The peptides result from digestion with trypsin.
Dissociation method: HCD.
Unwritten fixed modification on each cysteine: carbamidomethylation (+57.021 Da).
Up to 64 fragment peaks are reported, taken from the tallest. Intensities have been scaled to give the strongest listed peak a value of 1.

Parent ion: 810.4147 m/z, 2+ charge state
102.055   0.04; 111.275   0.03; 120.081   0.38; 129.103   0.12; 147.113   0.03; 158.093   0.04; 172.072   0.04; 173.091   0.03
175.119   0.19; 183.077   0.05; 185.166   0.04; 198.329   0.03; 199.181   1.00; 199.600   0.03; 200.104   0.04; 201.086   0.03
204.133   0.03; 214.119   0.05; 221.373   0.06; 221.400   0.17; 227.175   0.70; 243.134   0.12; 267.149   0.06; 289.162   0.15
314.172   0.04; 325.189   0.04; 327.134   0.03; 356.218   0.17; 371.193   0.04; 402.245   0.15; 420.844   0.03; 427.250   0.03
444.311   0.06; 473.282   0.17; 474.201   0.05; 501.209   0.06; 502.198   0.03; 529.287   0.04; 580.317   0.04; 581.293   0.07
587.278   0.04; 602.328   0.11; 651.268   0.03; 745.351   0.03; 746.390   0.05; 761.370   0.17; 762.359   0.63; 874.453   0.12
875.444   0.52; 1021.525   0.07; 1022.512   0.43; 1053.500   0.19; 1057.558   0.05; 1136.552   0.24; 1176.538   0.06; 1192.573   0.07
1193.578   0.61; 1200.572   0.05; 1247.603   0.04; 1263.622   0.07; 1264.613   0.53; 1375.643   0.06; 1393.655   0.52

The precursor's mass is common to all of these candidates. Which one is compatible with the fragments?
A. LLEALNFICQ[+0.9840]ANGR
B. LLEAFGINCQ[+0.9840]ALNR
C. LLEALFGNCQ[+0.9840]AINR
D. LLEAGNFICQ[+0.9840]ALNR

Option: D; peptide: LLEAGNFICQ[+0.9840]ALNR. Per candidate, the matched b and y ions number 7 for A, 12 for B, 12 for C and 14 for D.

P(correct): 99%
Peak annotations: imm(E) (102.055); imm(F) (120.081); y1-NH3 (158.093); GN internal (172.072); EA-CO internal (173.091); y1 (175.119); EA-H2O internal (183.077); a2 (199.181); EA internal (201.086); b2 (227.175); LE internal (243.134); y2 (289.162); LEA internal (314.172); b3 (356.218); LEAG internal (371.193); y3 (402.245); y4 (473.282); ICQ[+0.9840]A internal (474.201); b6-H2O (580.317); b6-NH3 (581.293); y5 (602.328); y13-NH3(2+) (745.351); y6 (762.359); y7 (875.444); y8 (1022.512); y9 (1136.552); y10-NH3 (1176.538); y10 (1193.578); b11-H2O (1200.572); y11 (1264.613); y12-H2O (1375.643); y12 (1393.655)